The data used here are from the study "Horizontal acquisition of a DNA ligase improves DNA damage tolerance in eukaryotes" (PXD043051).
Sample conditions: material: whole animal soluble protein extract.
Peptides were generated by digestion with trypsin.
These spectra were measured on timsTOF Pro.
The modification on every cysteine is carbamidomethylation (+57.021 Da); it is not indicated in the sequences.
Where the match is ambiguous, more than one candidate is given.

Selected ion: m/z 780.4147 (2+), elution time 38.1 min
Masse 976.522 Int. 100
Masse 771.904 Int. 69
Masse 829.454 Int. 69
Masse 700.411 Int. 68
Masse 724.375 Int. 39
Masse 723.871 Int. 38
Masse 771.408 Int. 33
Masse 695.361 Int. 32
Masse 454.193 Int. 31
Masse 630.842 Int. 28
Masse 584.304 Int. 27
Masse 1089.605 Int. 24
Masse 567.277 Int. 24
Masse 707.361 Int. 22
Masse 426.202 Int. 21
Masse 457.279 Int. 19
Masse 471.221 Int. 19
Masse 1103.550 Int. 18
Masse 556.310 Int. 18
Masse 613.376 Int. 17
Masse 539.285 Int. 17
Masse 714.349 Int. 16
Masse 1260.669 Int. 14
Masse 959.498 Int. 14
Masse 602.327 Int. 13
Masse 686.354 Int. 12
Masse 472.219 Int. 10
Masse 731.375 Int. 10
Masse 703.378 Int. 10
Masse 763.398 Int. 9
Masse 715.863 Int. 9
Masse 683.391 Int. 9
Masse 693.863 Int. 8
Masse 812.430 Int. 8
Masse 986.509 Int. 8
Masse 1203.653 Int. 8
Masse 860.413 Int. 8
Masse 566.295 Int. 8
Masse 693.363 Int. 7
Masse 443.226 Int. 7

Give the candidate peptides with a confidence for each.
  LGEGNLFESRPNVK | 99%

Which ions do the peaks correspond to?
443.23 a5, 454.19 b5-17, 457.28 y4, 471.22 b5, 556.31 a6, 566.30 b6-18, 567.28 b6-17, 584.30 b6, 602.33 y10(2+), 613.38 y5, 630.84 y11(2+), 683.39 y6-17, 686.35 y12-18(2+), 695.36 y12(2+), 700.41 y6, 703.38 a7, 707.36 b13(2+), 714.35 b7-17, 723.87 y13(2+), 724.38 y13(2+)+i, 731.38 b7, 771.41 prec-18(2+), 771.90 prec-17(2+), 812.43 y7-17, 829.45 y7, 860.41 b8, 959.50 y8-17, 976.52 y8, 1089.61 y9, 1103.55 b10, 1203.65 y10, 1260.67 y11

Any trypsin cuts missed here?
Missed cleavages: none.

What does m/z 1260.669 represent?
The annotation at m/z 1260.669 is y11, which stands for the last 11 residues (GNLFESRPNVK), charge 1+.